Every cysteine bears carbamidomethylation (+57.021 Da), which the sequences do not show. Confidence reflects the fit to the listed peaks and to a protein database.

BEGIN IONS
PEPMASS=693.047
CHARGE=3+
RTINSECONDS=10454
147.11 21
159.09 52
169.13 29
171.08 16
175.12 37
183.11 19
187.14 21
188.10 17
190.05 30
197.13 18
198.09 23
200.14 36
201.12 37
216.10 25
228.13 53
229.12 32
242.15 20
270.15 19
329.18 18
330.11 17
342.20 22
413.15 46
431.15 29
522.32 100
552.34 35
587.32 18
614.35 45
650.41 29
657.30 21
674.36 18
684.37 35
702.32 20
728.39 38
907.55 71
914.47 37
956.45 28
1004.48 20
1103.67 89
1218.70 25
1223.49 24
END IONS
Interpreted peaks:
- y1 +R, 175.12
- y4 +PHL, 522.32
- y5 +K, 650.41
- y8 +GSL, 907.55
- y10 +PV, 1103.67
- y10 2+, 552.34
- y11 +D, 1218.70
- b2 +QS, 216.10
- b2-H2O, 198.09
- b3-NH3, 330.11
- b4-NH3, 431.15
- b6-H2O, 657.30
- b9-H2O, 956.45
- a2, 188.10
- internal PV-CO, 169.13
- internal SL-H2O, 183.11
- internal PV, 197.13
- internal LN-CO, 200.14
- internal SL, 201.12
- internal LN, 228.13
- internal TLN, 329.18
Candidate: QSMTLNLADPVGSLKPHLR
Posterior probability: 90%
Modified residues: none; Chemical formula: C90H153N27O27S; Precursor neutral mass: 2076.119 Da; Residues whose order the peaks leave open: Q1-S2, M3-A8, P10-V11, G12-L14, P16-L18

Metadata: This one is from Homo sapiens. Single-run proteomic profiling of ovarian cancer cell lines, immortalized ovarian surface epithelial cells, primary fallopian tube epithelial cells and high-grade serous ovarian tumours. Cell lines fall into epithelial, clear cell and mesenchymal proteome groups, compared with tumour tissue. Sample conditions: material: cell line; strain: HEYA8. Protease used: trypsin. Fragmentation method: HCD.